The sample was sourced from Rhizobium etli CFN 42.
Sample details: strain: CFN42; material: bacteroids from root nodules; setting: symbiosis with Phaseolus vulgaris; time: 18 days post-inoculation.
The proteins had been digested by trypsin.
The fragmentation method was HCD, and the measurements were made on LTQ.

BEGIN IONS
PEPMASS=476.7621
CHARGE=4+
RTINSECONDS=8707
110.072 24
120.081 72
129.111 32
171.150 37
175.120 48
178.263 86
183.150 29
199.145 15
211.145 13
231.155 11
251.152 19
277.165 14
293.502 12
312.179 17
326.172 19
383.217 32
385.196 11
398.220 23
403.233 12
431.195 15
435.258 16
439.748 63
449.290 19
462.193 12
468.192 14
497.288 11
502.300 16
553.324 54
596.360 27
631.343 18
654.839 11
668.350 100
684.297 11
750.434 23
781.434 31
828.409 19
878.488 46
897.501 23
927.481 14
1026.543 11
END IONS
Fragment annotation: y6 at 668.350, Imm-F at 120.081, y8 2+ at 439.748, y5 at 553.324, y1 at 175.120, y8 at 878.488, a2 at 171.150, y3 at 383.217, y7 at 781.434, internal PL-CO at 183.150, b5 at 596.360, Imm-H at 110.072, b8 at 897.501, b7 at 750.434, internal LHF at 398.220, b4 at 449.290, internal LH at 251.152, internal PLD at 326.172, y2 at 312.179, b2 at 199.145, internal PGFE at 431.195, y5 2+ at 277.165, internal PL at 211.145, y8 3+ at 293.502, internal VLHF at 497.288, y12 2+ at 654.839, b9 at 1026.543
Proposed peptides: {"VVLHFPGFEPLDGLAHR": "99%"}
Error: +4.6 ppm | Share of listed intensity explained: 75% | Source protein: Hypothetical conserved protein (RHE_CH02302, Q2K7V4) | Position in protein: 8-24 | Organism: Rhizobium etli | Order not fixed by the main ion series: L3-H4, P6-G7, G13-L14